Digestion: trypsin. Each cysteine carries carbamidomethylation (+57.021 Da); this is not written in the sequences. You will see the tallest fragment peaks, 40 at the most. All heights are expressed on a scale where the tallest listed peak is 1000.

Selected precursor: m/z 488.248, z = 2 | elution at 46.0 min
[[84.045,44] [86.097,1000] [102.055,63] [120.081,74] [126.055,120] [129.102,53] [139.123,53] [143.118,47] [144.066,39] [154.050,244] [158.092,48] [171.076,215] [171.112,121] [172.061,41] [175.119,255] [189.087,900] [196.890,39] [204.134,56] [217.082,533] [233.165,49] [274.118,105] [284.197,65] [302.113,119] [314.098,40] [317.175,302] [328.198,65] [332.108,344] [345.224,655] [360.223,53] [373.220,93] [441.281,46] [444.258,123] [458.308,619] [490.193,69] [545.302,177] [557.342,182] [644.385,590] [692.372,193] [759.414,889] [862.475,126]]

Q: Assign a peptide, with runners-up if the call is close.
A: SEDWIGLR
Confidence in the match: 99%

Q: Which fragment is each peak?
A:
y1	175.119
y3	345.224
y4	458.308
y5	644.385
y6	759.414
b2	217.082
b3	332.108
y1-NH3	158.092
y3-NH3	328.198
y4-NH3	441.281
b3-H2O	314.098
a2	189.087
IG-CO internal	143.118
IG internal	171.112
DW-CO internal	274.118
IGL internal	284.197
DW internal	302.113
immonium E-H2O	84.045
immonium L/I	86.097
immonium E	102.055

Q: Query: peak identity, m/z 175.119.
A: At m/z 175.119 the ion is y1, which denotes the last residue (R), charge 1+.

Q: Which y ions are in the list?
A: y1, y3, y4, y5 and y6.

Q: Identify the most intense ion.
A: The ion at m/z 86.097 is immonium L/I, corresponding to the immonium ion of leucine or isoleucine.